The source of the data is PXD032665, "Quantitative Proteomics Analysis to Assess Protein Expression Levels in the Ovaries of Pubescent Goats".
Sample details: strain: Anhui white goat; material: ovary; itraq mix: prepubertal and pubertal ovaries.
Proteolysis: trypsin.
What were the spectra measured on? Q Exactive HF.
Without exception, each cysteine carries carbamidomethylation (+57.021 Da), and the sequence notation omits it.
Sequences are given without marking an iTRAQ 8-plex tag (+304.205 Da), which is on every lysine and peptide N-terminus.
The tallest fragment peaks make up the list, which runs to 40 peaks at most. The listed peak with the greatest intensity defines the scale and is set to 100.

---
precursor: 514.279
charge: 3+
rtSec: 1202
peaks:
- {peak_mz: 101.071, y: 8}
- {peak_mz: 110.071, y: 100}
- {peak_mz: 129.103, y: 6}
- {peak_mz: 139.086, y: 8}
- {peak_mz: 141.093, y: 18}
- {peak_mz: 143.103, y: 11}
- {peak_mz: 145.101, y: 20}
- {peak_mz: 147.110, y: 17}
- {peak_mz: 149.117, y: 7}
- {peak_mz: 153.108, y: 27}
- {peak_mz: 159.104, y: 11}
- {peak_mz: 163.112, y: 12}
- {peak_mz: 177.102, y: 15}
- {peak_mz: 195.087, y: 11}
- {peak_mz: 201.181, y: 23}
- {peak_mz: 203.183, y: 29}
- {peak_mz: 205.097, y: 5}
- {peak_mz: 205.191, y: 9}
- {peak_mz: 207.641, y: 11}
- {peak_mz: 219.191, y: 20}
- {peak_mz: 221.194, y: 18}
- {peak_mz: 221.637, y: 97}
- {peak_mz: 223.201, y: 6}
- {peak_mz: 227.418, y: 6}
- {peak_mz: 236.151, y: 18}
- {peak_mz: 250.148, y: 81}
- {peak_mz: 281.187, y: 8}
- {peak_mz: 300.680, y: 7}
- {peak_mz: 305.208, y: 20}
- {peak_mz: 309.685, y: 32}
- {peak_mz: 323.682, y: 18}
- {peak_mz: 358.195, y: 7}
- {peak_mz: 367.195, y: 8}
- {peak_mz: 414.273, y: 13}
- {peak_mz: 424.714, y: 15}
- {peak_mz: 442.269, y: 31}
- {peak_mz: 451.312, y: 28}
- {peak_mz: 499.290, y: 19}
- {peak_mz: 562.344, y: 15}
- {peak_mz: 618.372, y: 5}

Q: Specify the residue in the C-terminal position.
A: K, that is, lysine.

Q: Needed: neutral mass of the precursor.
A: Subtract 1.00728 from the m/z and multiply the result by 3: 1539.815 Da.

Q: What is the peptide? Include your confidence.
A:
1. HGFSDNQK 0.95

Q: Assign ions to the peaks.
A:
451.312  y1 +K
442.269  b1 +H
221.637  b1 2+
499.290  b2 +G
250.148  b2 2+
323.682  b3 2+ +F
367.195  b4 2+ +S
424.714  b5 2+ +D
562.344  y2-NH3
358.195  b4-H2O 2+
414.273  a1
177.102  GF-CO internal
205.097  GF internal
101.071  immonium Q
110.071  immonium H
305.208  tag ion

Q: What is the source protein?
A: PEST proteolytic signal-containing nuclear protein (A0A452E272), residues 158 to 165; number of other genes with the same peptide: 5.

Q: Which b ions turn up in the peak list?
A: b1, b2, b3, b4 and b5.